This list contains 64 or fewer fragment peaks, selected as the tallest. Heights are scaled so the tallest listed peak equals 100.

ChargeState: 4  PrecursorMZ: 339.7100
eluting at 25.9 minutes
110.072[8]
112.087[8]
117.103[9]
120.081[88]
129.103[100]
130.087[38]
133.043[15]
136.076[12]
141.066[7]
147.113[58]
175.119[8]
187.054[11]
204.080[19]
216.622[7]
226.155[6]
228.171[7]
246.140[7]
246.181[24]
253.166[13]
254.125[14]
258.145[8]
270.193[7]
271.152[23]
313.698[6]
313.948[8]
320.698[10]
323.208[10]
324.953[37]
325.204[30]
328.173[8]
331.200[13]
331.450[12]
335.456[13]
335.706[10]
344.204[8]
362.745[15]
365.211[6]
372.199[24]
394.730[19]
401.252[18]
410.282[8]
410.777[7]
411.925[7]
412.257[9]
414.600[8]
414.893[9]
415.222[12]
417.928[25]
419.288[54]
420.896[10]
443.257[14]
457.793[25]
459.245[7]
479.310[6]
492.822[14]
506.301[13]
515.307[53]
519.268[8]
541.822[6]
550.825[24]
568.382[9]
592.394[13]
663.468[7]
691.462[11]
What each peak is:
- 147.113: y1 +K
- 246.181: y2 +V
- 568.382: y5 +PPK
- 362.745: y6(2+) +R
- 419.288: y7(2+) +L
- 492.822: y8(2+) +F
- 414.600: y10(3+) +RT
- 271.152: b2 +NR
- 372.199: b3 +T
- 519.268: b4 +F
- 394.730: b6(2+) +LR
- 443.257: b7(2+) +P
- 129.103: y1-H2O
- 130.087: y1-NH3
- 228.171: y2-H2O
- 410.777: y7-NH3(2+)
- 254.125: b2-NH3
- 344.204: a3
- 335.456: p-NH3(4+)
- 323.208: int PPK
- 479.310: int RPPK
- 112.087: imm(R-NH3)
- 120.081: imm(F)
- 335.706: p-NH3(4+)+i
Peptide: NRTFLRPPKVK
Est. probability: 90%
Theoretical neutral mass: 1354.8197 Da | Matched intensity: 52% | Protein: DnaJ homolog subfamily C member 8 (DNAJC8, O75937) | Protein positions: 238-248 | Species: Homo sapiens | Neutral mass: 1354.811 Da | Residues the ladder does not order: P8-K9

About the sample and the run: Origin (species): Homo sapiens. Sample details: strain: K562; material: cytoplasmic fraction; extract: total protein; method: nanoLC-MS/MS Q Exactive Plus, data-dependent; fraction: unfractionated. Peptides were produced with trypsin as the protease. Note that fragmentation was by HCD.